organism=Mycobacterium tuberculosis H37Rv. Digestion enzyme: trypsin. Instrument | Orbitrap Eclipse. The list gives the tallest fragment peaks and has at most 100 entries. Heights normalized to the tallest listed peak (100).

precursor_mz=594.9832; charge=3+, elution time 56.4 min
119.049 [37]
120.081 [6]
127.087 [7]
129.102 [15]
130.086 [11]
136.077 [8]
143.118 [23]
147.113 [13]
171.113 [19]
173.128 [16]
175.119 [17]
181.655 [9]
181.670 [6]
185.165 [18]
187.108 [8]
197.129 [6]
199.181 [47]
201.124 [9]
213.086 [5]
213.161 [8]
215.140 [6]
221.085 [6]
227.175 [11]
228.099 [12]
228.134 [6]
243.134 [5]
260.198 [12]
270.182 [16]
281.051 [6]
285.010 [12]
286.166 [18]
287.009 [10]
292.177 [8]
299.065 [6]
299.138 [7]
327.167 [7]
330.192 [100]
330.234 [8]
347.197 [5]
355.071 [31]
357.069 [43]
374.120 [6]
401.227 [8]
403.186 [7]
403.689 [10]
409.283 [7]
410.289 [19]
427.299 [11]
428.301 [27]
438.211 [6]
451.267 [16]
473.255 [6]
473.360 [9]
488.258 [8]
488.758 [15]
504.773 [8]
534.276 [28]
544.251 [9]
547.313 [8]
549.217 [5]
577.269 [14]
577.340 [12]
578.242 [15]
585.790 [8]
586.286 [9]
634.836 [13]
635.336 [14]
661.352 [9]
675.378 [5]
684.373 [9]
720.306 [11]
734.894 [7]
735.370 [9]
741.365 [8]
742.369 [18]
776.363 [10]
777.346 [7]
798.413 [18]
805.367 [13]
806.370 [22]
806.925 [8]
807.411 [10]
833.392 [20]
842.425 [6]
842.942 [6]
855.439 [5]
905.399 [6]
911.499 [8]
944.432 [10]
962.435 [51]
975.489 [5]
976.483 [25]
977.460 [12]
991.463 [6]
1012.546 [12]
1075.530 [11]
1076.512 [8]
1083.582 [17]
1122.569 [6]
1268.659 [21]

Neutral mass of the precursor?
Neutral mass: 1781.928 Da; formula: (m/z − 1.00728) × 3.

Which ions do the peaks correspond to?
129.102,y1-H2O
130.086,y1-NH3
143.118,a2
147.113,y1
171.113,b2
228.134,b3
260.198,y2
547.313,y5
634.836,y12 2+
635.336,y12 2+ iso1
661.352,y6
684.373,y13 2+
734.894,y14 2+
798.413,y7
806.925,y16 2+
842.425,y17 2+
911.499,y8
1012.546,y9
1083.582,y10
1268.659,y12

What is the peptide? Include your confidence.
VAGSTVGQATLHNASEIK, probability 99%

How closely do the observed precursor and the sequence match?
Expected m/z 594.9830; deviation +0.3 ppm.

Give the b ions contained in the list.
b2 and b3.

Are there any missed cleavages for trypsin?
None were missed.

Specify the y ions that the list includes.
y1, y2, y5, y6, y7, y8, y9, y10, y12, y13, y14, y16 and y17.